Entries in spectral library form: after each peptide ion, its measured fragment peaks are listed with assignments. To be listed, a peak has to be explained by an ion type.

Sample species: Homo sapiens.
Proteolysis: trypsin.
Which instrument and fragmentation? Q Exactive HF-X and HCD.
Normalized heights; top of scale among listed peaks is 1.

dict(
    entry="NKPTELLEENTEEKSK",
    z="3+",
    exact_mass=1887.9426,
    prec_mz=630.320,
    data=[(147.113,0.19,"y1"),(171.112,0.13,"internal-PT-CO"),(199.108,0.16,"internal-PT"),(225.134,0.13,"b2-H2O"),(226.118,0.61,"b2-NH3"),(234.143,0.21,"y2"),(243.142,0.19,"b2"),(310.139,0.15,"internal-PTE-H2O"),(328.150,0.25,"internal-PTE"),(362.239,0.11,"y3"),(441.235,0.31,"internal-PTEL"),(491.280,0.12,"y4"),(554.319,0.14,"internal-PTELL"),(570.283,0.18,"b5"),(620.323,0.13,"y5"),(624.650,0.10,"prec-NH3^3+"),(683.369,0.43,"b6"),(721.370,0.17,"y6"),(775.384,0.22,"y13^2+"),(814.906,0.14,"y14-H2O^2+"),(815.399,0.19,"y14-NH3^2+"),(823.907,1.00,"y14^2+"),(835.415,0.26,"y7"),(964.457,0.27,"y8"),(1093.501,0.32,"y9"),(1206.568,0.16,"y10")]
)
Confidence in the match: 99%

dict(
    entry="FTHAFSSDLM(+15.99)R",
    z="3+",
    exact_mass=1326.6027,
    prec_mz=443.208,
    data=[(110.072,0.18,"Imm-H"),(120.081,1.00,"Imm-F"),(175.071,0.06,"internal-SS"),(175.119,0.22,"y1"),(203.066,0.06,"internal-SD"),(258.156,0.11,"y2-CH4SO"),(310.151,0.06,"y5-H2O^2+"),(322.155,0.15,"y2"),(371.241,0.14,"y3-CH4SO"),(386.181,0.08,"b3"),(435.239,0.15,"y3"),(457.219,0.13,"b4"),(550.264,0.11,"y4"),(573.303,0.09,"y5-CH4SO"),(637.296,0.07,"y5")]
)
Confidence in the match: 99%

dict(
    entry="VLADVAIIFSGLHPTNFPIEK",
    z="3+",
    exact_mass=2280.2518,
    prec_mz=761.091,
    data=[(157.134,0.09,"internal-LA-CO"),(171.112,0.06,"internal-VA"),(185.128,0.15,"internal-LA"),(185.165,1.00,"a2"),(213.159,0.66,"b2"),(258.144,0.15,"y2-H2O"),(276.154,0.11,"y2"),(284.197,0.17,"b3"),(286.139,0.34,"internal-ADV"),(298.211,0.07,"internal-AII"),(300.156,0.19,"internal-LAD"),(340.185,0.06,"internal-PIE"),(357.175,0.28,"internal-ADVA"),(371.233,0.07,"y3-H2O"),(399.224,0.36,"b4"),(486.292,0.29,"y4"),(498.288,0.06,"b5"),(569.327,0.06,"b6"),(633.363,0.07,"y5"),(670.357,0.09,"y12^2+"),(743.887,0.21,"y13^2+"),(800.429,0.24,"y14^2+"),(848.452,0.07,"y7"),(856.969,0.17,"y15^2+"),(892.486,0.23,"y16^2+"),(945.502,0.46,"y8"),(999.540,0.09,"y18^2+"),(1035.053,0.22,"y19^2+"),(1082.562,0.14,"y9"),(1252.670,0.09,"y11"),(1339.693,0.14,"y12"),(1486.772,0.18,"y13"),(1599.855,0.10,"y14")]
)
Confidence in the match: 99%

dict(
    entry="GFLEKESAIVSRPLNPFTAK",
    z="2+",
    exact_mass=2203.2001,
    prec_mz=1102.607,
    data=[(205.097,0.35,"b2"),(218.150,0.22,"y2"),(240.134,0.44,"internal-EK-H2O"),(243.134,0.22,"internal-LE"),(258.145,0.17,"internal-EK"),(318.181,0.53,"b3"),(319.198,0.38,"y3"),(447.221,0.36,"b4"),(563.320,1.00,"y5"),(677.362,0.21,"y6"),(686.347,0.17,"b6-H2O"),(704.363,0.65,"b6"),(791.390,0.24,"b7"),(862.423,0.28,"b8"),(879.498,0.61,"y16^2+"),(887.494,0.42,"y8"),(944.009,0.34,"y17^2+"),(975.519,0.33,"b9"),(994.032,0.23,"b18^2+"),(1000.549,0.21,"y18^2+"),(1029.551,0.37,"b19^2+"),(1043.594,0.18,"y9"),(1074.570,0.20,"b10"),(1093.613,0.50,"prec-H2O^2+"),(1094.104,0.78,"prec-NH3^2+"),(1130.632,0.50,"y10"),(1229.696,0.67,"y11"),(1317.699,0.26,"b12"),(1342.785,0.47,"y12"),(1413.827,0.34,"y13"),(1500.844,0.68,"y14"),(1629.897,0.62,"y15"),(1641.889,0.60,"b15")]
)
Confidence in the match: 99%

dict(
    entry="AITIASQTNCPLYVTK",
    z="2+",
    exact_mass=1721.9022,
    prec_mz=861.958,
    data=[(129.102,0.25,"y1-H2O"),(130.086,0.09,"y1-NH3"),(136.076,0.16,"Imm-Y"),(147.113,0.23,"y1"),(157.133,0.47,"a2"),(185.129,0.58,"b2"),(187.144,0.48,"internal-IT-CO"),(215.139,0.37,"internal-IT"),(216.096,0.09,"internal-SQ"),(248.160,0.40,"y2"),(268.166,0.75,"b3-H2O"),(286.176,1.00,"b3"),(347.227,0.20,"y3"),(371.264,0.09,"a4"),(381.250,0.29,"b4-H2O"),(399.257,0.13,"b4"),(452.282,0.12,"b5-H2O"),(510.290,0.19,"y4"),(720.430,0.29,"y6"),(937.482,0.16,"y8"),(1038.529,0.32,"y9"),(1166.572,0.12,"y10"),(1253.617,0.36,"y11"),(1324.654,0.35,"y12")]
)
Confidence in the match: 99%